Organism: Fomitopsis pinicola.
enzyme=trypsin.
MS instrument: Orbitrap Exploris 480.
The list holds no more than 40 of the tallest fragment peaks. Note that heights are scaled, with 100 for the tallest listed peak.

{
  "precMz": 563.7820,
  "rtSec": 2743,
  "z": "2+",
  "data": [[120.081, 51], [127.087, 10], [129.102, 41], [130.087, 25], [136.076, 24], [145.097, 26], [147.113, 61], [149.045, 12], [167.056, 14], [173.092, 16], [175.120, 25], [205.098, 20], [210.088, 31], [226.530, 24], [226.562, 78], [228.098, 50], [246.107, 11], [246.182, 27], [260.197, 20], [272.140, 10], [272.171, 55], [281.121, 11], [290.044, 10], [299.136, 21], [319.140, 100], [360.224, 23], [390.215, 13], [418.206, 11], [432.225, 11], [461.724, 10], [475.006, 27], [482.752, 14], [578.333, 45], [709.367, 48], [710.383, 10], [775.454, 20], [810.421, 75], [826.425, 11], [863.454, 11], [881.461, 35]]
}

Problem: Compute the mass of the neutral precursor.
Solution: Neutral mass: 1125.549 Da; formula: (m/z − 1.00728) × 2.

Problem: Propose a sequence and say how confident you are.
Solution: GSTATMGNFLK
Certainty: 99%

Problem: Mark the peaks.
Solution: 147.113 y1, 260.197 y2, 578.333 y5, 709.367 y6, 810.421 y7, 881.461 y8, 246.107 b3, 129.102 y1-H2O, 130.087 y1-NH3, 863.454 y8-H2O, 432.225 y8-H2O++, 482.752 y9-H2O++, 228.098 b3-H2O, 299.136 b4-H2O, 145.097 internal-TA-CO, 173.092 internal-TA, 319.140 internal-GNF, 120.081 immonium F

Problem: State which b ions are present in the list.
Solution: b3.

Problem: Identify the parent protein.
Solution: Small ribosomal subunit protein uS5 (DAEQUDRAFT_743903, A0A165SLD0, Daedalea quercina), residues 204 to 214; it is shared, with other genes numbering 1.

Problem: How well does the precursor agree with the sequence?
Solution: The calculated m/z is 563.7817, so the error is +0.5 ppm.